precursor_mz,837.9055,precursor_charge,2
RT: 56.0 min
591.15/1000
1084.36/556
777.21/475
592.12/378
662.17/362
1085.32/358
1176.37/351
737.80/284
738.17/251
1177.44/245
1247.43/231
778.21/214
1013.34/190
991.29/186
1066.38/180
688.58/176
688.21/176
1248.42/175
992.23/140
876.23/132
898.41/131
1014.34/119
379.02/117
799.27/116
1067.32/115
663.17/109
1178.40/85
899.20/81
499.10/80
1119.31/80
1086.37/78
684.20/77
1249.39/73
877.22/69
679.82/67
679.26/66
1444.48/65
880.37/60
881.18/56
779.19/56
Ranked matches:
1) SIVQAGQDVDAPDFGR | 0.99
Modifications: none; Chemical formula: C71H111N21O26; Calculated mass: 1673.8009 Da; Error: -2.7 ppm; Cleavages seen: 11 of 15; Observed mass: 1673.796 Da
Fragment assignments:
  379.02 y3
  591.15 y5
  662.17 y6
  777.21 y7
  876.23 y8
  991.29 y9
  1119.31 y10
  1176.37 y11
  1247.43 y12
  688.21 y13^2
  737.80 y14^2
  499.10 b5
  684.20 b7
  799.27 b8
  898.41 b9
  1013.34 b10
  1084.36 b11
  679.26 y13-H2O^2
  880.37 b9-H2O
  1066.38 b11-H2O
  592.12 y5 13C
  663.17 y6 13C
  778.21 y7 13C
  877.22 y8 13C
  992.23 y9 13C
  1014.34 b10 13C
  1085.32 b11 13C
  1177.44 y11 13C
  1248.42 y12 13C

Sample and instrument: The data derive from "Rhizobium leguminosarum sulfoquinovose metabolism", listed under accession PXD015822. Origin (species): Rhizobium cf. leguminosarum. The study examines how Rhizobium leguminosarum metabolises sulfoquinovose by comparing whole-cell proteomes of cultures grown with and without sulfoquinovose. Five biological replicates per growth condition were analysed by label-free quantification. Recorded for this sample: material: whole cell lysate; treatment: sulfoquinovose. Enzyme: trypsin. Acquired on LTQ Orbitrap Elite with CID. The fragment scans are low resolution (about ±0.5 m/z).